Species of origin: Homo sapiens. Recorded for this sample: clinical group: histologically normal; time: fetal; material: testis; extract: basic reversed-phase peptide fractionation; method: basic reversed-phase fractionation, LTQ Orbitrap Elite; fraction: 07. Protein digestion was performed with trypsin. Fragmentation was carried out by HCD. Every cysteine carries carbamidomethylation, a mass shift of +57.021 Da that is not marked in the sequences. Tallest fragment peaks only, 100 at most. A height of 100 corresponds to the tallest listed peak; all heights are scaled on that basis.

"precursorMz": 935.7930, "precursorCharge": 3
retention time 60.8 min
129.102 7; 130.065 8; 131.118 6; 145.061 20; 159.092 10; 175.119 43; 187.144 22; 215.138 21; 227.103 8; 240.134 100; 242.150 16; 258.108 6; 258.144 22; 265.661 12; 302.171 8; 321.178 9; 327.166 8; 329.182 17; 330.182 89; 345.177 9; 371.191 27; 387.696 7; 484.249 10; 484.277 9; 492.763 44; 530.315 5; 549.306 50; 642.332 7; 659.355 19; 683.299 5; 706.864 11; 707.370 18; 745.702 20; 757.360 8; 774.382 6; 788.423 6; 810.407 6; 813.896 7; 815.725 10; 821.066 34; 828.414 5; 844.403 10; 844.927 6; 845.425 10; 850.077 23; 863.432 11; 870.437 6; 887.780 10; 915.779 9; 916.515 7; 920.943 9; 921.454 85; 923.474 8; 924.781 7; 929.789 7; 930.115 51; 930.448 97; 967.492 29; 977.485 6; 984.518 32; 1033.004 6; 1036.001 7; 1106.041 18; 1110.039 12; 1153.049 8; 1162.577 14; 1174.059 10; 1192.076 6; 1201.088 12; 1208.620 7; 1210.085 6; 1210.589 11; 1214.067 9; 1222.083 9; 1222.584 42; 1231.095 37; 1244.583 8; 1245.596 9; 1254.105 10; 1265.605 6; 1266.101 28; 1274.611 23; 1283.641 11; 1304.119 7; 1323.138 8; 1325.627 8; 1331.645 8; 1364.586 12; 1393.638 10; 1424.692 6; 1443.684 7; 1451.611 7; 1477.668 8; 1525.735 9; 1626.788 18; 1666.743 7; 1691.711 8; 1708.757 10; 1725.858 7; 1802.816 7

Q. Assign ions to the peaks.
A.
b1	145.06
immonium W	159.09
y1	175.12
int(PE)	227.10
b2-H2O	240.13
b2	258.14
y4++	265.66
y5-H2O++	321.18
b3-H2O	327.17
y5++	330.18
b3	345.18
y6++	387.70
y8-NH3++	484.25
y8++	492.76
y4	530.32
y9++	549.31
y5-NH3	642.33
y5	659.36
y11++	706.86
y11++ isotope	707.37
y6-NH3	757.36
y6	774.38
y19+++	821.07
y13++	844.93
y13++ isotope	845.43
y20+++	850.08
y7-NH3	870.44
parent-H2O+++	929.79
parent-NH3+++	930.12
parent-NH3+++ isotope	930.45
y8-NH3	967.49
y8	984.52
y16-NH3++	1036.00
y19-H2O++	1222.08
y19-NH3++	1222.58
y19++	1231.10
y20-H2O++	1265.61
y20-NH3++	1266.10
y20++	1274.61
b11	1393.64
b13	1708.76

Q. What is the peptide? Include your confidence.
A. (+43.01)-TLSPEFNERFEWELPLDEAQRR
Confidence in the match: firm